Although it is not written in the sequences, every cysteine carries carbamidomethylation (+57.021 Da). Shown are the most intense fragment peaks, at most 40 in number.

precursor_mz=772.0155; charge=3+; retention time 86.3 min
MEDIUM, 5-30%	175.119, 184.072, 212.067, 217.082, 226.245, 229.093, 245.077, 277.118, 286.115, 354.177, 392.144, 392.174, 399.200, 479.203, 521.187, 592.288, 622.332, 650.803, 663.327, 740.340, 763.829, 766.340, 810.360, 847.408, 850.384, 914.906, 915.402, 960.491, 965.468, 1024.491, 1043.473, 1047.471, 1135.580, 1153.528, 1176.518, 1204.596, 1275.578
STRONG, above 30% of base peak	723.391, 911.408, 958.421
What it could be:
- NNGLSEGYGFVEFESHDVADK (probable, 90%)
Precursor mass error: +2.6 ppm
Bonds covered: 9 of 20
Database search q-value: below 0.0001
Precursor neutral mass: 2313.025 Da
Residues the ladder does not order: G7-Y8, G9-F10, F13-K21
What each peak is: 1047.471 is y9, 1176.518 is y10, 1275.578 is y11, 740.340 is y13(2+), 850.384 is y15(2+), 914.906 is y16(2+), 958.421 is y17(2+), 1043.473 is y19(2+), 229.093 is b2, 286.115 is b3, 399.200 is b4, 212.067 is b2-NH3, 766.340 is prec-NH3(3+), 915.402 is y16(2+) iso1
Another precursor seems to contribute: DEFELTM[Oxidation]ALSGCR (2+, m/z 772.84): 175.119 is y1, 245.077 is b2, 392.144 is b3, 392.174 is y3, 479.203 is y4, 521.187 is b4, 592.288 is y5, 663.327 is y6, 810.360 is y7, 911.408 is y8, 1024.491 is y9, 1153.528 is y10

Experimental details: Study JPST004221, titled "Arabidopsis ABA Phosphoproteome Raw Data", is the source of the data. In terms of species, the sample is from Arabidopsis thaliana. Recorded for this sample: strain: Col-0; genotype: wild type; material: shoot; treatment: abscisic acid (ABA); dose: 50 µM; time: 90 min; extract: phosphopeptide enrichment (HAMMOC). The enzyme used for digestion was trypsin. Acquisition details: instrument Q Exactive, fragmentation HCD.